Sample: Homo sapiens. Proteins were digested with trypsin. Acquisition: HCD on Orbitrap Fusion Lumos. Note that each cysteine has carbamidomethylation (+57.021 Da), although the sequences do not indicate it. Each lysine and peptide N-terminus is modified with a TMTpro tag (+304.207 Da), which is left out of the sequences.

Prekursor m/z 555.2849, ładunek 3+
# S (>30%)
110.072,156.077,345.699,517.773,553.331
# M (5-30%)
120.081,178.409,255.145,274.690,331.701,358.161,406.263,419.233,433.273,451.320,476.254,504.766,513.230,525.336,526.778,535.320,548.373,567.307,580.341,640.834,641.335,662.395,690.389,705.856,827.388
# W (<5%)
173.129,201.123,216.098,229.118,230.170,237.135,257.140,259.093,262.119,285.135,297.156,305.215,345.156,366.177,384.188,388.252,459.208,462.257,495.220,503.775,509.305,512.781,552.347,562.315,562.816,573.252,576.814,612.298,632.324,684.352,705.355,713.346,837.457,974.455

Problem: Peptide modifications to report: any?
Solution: Nope.

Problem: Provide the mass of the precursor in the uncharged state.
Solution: Multiplying (m/z − 1.00728) by 3 gives a neutral mass of 1662.833 Da.

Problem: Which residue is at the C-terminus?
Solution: Residue: histidine (H).

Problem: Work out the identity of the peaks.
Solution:
110.072  Imm-H
120.081  Imm-F
156.077  y1
173.129  internal-TV-28
201.123  internal-TV
216.098  internal-NT
229.118  internal-VE
237.135  y2-18
255.145  y2
257.140  internal-FH-28
259.093  internal-EE
262.119  internal-FN
285.135  internal-FH
305.215  cleaved tag
345.699  b3^2+
358.161  internal-VEE
366.177  y3-18
384.188  y3
406.263  b1
419.233  b4^2+
459.208  internal-TVEE
476.254  b5^2+
495.220  y4-18
513.230  y4
517.773  b6-18^2+
525.336  a2
526.778  b6^2+
535.320  b2-18
553.331  b2
567.307  b7-18^2+
612.298  y5
632.324  b8-17^2+
640.834  b8^2+
641.335  b8^2+ isotope
662.395  a3
690.389  b3
705.355  b9^2+
705.856  b9^2+ isotope
713.346  y6
827.388  y7
837.457  b4
974.455  y8

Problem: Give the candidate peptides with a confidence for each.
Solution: TFHFNTVEEVH (very strong)

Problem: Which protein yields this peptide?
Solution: Leukocyte elastase inhibitor (SERPINB1, P30740), residues 57 to 67.